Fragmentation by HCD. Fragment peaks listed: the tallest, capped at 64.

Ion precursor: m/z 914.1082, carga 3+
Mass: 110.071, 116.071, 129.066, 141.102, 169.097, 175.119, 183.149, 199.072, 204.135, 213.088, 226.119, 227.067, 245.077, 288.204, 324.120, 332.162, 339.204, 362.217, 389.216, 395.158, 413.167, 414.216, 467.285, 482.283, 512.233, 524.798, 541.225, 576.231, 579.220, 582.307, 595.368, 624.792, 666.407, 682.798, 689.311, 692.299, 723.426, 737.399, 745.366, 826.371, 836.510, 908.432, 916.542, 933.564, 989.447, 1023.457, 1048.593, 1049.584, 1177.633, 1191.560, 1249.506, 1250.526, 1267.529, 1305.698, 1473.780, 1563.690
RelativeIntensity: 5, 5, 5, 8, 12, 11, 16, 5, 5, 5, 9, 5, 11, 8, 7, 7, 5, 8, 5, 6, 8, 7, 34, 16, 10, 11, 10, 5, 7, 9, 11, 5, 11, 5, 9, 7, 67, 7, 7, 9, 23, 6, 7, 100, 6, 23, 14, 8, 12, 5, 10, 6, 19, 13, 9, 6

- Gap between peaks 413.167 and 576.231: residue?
  They sit 163.064 apart, and that matches tyrosine (Y) (residue mass 163.063).

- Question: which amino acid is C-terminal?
  The residue is glycine (G).

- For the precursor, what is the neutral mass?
  M = (m/z − 1.00728) × 3 = 2739.303 Da.

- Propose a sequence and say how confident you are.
  EDPAYLHYYDPAGAEDPLGAIHLRG - 0.99

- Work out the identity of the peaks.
  110.071 [immonium H], 129.066 [internal-AG], 141.102 [internal-PA-CO], 169.097 [internal-PA], 213.088 [internal-DP], 226.119 [internal-PAG], 227.067 [b2-H2O], 245.077 [b2], 324.120 [b3-H2O], 332.162 [internal-PAY], 339.204 [internal-PLGA], 362.217 [y7²⁺], 395.158 [b4-H2O], 413.167 [b4], 414.216 [internal-YLH], 467.285 [y9²⁺], 482.283 [y4], 524.798 [y10²⁺], 541.225 [internal-PAGAED], 576.231 [b5], 579.220 [internal-HYYD], 582.307 [internal-PAYLH], 595.368 [y5], 666.407 [y6], 682.798 [b11²⁺], 689.311 [b6], 723.426 [y7], 737.399 [y15²⁺], 745.366 [internal-PAYLHY], 826.371 [b7], 836.510 [y8], 908.432 [parent-NH3³⁺], 916.542 [y9-NH3], 933.564 [y9], 1048.593 [y10], 1177.633 [y11], 1249.506 [b10-H2O], 1267.529 [b10], 1305.698 [y13], 1473.780 [y15], 1563.690 [b14]

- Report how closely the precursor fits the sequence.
  That is an error of +3.6 ppm, since the calculated m/z is 914.1049.